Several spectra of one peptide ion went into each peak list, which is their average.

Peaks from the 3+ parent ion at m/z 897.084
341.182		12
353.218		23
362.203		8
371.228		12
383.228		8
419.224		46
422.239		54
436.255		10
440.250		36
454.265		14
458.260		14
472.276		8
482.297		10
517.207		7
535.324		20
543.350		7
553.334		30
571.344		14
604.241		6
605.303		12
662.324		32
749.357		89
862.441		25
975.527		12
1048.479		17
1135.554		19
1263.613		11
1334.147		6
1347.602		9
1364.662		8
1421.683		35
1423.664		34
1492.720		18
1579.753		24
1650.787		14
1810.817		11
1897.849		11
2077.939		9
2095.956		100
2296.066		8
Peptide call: VASISLPT[Phospho]SCASAGTQC[Carbamidomethyl]LISGWGNTK [tentative]; or VASISLPTS[Phospho]CASAGTQC[Carbamidomethyl]LISGWGNTK [speculative]
Positional isomers that this scan does not fully resolve.
Fragment ions (top candidate): 362.203 y3 +NTK | 419.224 y4 +G | 605.303 y5 +W | 662.324 y6 +G | 749.357 y7 +S | 862.441 y8 +I | 975.527 y9 +L | 1135.554 y10 +C[Carbamidomethyl] | 1263.613 y11 +Q | 1364.662 y12 +T | 1421.683 y13 +G | 1492.720 y14 +A | 1579.753 y15 +S | 1650.787 y16 +A | 371.228 b4 | 458.260 b5 +S | 571.344 b6 +L | 353.218 b4-H2O | 440.250 b5-H2O | 553.334 b6-H2O | 543.350 a6

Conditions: The sample was prepared from Escherichia coli. Fragmented by HCD.